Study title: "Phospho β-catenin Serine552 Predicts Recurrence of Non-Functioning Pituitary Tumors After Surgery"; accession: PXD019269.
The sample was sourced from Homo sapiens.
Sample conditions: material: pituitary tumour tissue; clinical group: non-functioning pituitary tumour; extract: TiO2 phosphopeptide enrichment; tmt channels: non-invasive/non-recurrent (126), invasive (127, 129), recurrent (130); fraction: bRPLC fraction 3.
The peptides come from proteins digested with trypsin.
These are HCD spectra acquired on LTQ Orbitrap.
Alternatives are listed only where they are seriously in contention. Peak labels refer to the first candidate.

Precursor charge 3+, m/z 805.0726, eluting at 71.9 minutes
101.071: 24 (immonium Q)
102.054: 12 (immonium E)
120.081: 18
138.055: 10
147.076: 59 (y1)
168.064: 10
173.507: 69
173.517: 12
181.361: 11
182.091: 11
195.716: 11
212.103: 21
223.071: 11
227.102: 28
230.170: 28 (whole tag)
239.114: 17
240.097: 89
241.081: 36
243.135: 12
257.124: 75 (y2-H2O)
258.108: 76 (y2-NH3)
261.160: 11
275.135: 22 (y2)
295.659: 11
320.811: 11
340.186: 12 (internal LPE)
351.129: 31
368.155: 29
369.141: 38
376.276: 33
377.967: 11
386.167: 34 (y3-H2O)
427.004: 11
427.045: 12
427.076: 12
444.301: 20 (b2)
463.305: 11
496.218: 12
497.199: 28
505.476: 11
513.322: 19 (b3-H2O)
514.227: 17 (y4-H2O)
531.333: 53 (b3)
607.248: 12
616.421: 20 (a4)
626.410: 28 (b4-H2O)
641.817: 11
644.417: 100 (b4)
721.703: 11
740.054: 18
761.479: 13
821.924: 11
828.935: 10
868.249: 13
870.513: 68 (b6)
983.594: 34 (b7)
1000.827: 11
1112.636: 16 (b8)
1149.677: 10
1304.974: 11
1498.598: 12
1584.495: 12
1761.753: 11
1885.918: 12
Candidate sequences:
1) [TMT6plex]-TLSLPELEQQQEQQQEQQ [0.90]
Modified residues: a TMT 6/10/11-plex tag on the N-terminus | Elemental formula: C98[13C]4H166N27[15N]O39 | Theoretical neutral mass: 2412.1972 Da | Precursor mass error: -0.5 ppm | Matched intensity: 47% | Protein: Apolipoprotein A-IV (APOA4, P06727) | Species: Homo sapiens | Neutral mass: 2412.196 Da | Peptide ends: one end was not made by the enzyme | Order not fixed by the main ion series: T1-L2, P5-E6, Q9-E16